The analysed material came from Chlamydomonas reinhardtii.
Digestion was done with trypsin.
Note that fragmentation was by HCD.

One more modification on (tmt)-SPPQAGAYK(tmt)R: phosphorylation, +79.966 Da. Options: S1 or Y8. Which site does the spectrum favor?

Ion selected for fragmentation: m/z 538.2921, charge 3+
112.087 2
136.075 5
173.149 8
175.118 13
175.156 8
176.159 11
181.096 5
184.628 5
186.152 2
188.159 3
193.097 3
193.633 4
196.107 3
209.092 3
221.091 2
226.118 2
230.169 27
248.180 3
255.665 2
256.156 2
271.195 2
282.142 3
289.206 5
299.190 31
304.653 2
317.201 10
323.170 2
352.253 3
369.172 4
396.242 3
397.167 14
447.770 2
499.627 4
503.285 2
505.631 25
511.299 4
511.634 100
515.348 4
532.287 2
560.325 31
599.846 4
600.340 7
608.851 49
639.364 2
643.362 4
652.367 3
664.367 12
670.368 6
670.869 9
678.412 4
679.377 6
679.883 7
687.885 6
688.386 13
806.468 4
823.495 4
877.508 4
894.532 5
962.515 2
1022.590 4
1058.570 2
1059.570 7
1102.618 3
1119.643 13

Judged by b1 at 397.167, y8(2+) at 560.325 and y9(2+) at 608.851, the fit is to S1 and not to Y8. The modification is located at S1, i.e. (tmt)-S(ph)PPQAGAYK(tmt)R.

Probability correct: 0.99
Peak labels:
175.12  y1
823.50  y5
894.53  y6
447.77  y6(2+)
1022.59  y7
1119.64  y8
560.33  y8(2+)
608.85  y9(2+)
397.17  b1
515.35  y2-17
678.41  y3-17
806.47  y5-17
877.51  y6-17
503.29  y7-17(2+)
1102.62  y8-17
600.34  y9-17(2+)
396.24  b2-98
369.17  a1
505.63  precursor-98(3+)
532.29  precursor-18(3+)
323.17  int. PPQ
112.09  R-17 immonium
136.08  Y immonium
230.17  whole tag